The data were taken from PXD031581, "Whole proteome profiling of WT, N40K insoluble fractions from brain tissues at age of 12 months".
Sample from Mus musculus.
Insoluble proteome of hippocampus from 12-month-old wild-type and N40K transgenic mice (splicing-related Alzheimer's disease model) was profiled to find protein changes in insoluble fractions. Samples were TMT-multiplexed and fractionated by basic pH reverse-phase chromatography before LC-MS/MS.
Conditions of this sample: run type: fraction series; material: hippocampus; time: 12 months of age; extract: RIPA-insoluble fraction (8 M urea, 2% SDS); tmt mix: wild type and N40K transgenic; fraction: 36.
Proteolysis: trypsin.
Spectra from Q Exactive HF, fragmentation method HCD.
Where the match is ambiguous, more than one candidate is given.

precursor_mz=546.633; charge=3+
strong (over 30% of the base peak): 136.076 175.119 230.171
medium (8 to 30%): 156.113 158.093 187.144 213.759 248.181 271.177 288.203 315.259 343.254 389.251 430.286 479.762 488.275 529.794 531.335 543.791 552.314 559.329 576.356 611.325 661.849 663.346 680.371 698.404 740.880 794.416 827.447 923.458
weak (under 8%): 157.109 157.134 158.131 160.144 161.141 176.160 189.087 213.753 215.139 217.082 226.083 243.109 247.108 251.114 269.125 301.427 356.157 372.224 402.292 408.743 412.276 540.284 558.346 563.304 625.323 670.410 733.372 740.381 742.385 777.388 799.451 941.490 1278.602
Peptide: [+229.1629]-LSERENQYTLR (very strong)
Mods: a TMT 6/10/11-plex tag on the N-terminus | Share of listed intensity explained: 72% | Bonds covered: 10 of 10 | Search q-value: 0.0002 | Protein: Laminin subunit alpha-4 (Lama4, P97927) | Position in protein: 318-328 | Taxon: Mus musculus | Precursor neutral mass: 1636.877 Da | Residues whose order the peaks leave open: none
Assignments:
175.12 → y1
136.08 → imm. Y
230.17 → cleaved tag
158.09 → y1-NH3
343.25 → b1
389.25 → y3
552.31 → y4
430.29 → b2
559.33 → b3
543.79 → b7++
698.40 → b4-NH3
187.14 → int(TL-CO)
288.20 → y2
794.42 → y6
271.18 → y2-NH3
531.34 → a3
663.35 → y5-NH3
923.46 → y7
315.26 → a1
479.76 → b6++
827.45 → b5-NH3
680.37 → y5
1278.60 → y10-NH3
215.14 → int(TL)
540.28 → y8++
217.08 → int(SE)
777.39 → y6-NH3
189.09 → int(SE-CO)
412.28 → b2-H2O
243.11 → int(NQ)
625.32 → b8++
372.22 → y3-NH3
157.11 → y1-H2O
941.49 → b6-NH3
402.29 → a2